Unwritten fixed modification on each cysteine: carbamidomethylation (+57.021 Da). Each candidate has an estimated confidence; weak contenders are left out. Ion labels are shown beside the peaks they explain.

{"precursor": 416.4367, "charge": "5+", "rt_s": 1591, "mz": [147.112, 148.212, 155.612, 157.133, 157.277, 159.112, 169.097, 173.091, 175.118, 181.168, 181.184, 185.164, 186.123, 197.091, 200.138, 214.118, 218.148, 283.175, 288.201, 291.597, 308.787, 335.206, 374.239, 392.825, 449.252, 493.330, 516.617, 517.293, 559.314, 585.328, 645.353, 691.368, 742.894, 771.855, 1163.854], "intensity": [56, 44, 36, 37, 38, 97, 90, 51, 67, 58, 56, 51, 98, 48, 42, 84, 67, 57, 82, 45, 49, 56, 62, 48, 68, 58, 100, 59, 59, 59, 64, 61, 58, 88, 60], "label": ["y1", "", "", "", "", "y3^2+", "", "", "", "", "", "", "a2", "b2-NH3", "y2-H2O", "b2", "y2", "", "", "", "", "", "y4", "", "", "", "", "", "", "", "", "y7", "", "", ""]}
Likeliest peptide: VNVGAGSHPNKVKVYGPGVAK
Estimated confidence: 90%
PTMs: none; Theoretical neutral mass: 2077.1433 Da; Cleavages seen: 6 of 20; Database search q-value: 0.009; Taxon: Mus musculus; Precursor neutral mass: 2077.147 Da; Order taken from the database: V1-N2, V3-V14, Y15-P17

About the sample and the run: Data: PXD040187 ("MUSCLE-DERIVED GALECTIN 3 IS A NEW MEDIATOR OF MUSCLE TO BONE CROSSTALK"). The sample was taken from Mus musculus. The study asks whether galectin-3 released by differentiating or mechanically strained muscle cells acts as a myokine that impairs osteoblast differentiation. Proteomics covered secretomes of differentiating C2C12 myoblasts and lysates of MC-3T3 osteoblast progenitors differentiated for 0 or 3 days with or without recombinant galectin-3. Digested with trypsin. Data acquired on Q Exactive.